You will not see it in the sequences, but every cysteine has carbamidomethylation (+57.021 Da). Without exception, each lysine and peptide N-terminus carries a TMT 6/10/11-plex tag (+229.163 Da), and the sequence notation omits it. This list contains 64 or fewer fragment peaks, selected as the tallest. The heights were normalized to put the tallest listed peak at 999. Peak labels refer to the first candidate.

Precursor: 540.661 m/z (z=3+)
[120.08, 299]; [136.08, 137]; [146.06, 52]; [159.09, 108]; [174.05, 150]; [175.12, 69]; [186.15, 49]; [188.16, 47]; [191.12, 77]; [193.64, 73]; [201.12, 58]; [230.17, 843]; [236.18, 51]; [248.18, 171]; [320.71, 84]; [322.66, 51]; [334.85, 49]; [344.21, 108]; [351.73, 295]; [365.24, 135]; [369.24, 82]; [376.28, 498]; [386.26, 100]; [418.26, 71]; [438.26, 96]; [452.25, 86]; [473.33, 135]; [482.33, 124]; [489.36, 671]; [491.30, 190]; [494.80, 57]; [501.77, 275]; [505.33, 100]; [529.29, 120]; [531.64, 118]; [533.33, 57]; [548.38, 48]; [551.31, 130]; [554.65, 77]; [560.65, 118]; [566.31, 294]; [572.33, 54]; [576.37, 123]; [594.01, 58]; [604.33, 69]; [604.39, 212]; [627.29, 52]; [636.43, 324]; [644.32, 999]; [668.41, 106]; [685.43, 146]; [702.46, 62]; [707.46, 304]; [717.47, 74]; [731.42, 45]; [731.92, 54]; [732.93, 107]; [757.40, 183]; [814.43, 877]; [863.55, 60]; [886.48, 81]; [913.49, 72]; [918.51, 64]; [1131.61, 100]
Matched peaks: 489.36 (y2 +KI), 636.43 (y3 +F), 707.46 (y4 +A), 863.55 (y6 +GV), 344.21 (b1 +N), 529.29 (b3 +GQ), 644.32 (b4 +D), 757.40 (b5 +L), 814.43 (b6 +G), 913.49 (b7 +V), 627.29 (b4-NH3), 576.37 (internal AFK), 120.08 (imm(F)), 230.17 (intact tag)
Call: NGQDLGVAFKI 0.90
Monoisotopic mass: 1618.9448 Da; Share of listed intensity explained: 48%; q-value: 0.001; Protein match: Heterogeneous nuclear ribonucleoprotein U (HNRNPU, Q00839); Position in protein: 424-434; Protein's organism: Homo sapiens; Peptide ends: one end was not made by the enzyme

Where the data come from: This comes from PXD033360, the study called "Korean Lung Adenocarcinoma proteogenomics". This one is from Homo sapiens. Sample conditions: material: lung tissue; clinical group: never-smoker lung adenocarcinoma without EGFR or ALK alteration; extract: tryptic peptides, high-pH reversed-phase fraction, global proteome; fraction: 7. Proteolysis: trypsin. Acquired on Q Exactive with HCD.